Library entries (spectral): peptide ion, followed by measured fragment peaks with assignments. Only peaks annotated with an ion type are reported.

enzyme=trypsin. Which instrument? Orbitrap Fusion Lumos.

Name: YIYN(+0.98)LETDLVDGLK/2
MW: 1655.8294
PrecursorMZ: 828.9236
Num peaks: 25
136.08 81 immonium Y
147.11 15 y(1)
171.11 7 int. GL
201.12 10 int. N(+0.98)L-CO
215.10 6 int. VD
215.14 8 int. LE-CO
229.12 8 int. N(+0.98)L
243.13 6 int. LE
249.16 100 a(2)
277.16 29 b(2)
279.10 14 int. YN(+0.98)
317.22 20 y(3)
392.18 15 int. IYN(+0.98)
432.25 17 y(4)
531.31 7 y(5)
555.25 7 b(4)
644.40 11 y(6)
759.43 6 y(7)
860.47 27 y(8)
971.50 9 y(9)-H2O
989.52 26 y(9)
1102.60 20 y(10)
1217.63 27 y(11)
1362.68 6 y(12)-H2O
1380.70 41 y(12)
Probability correct: 99%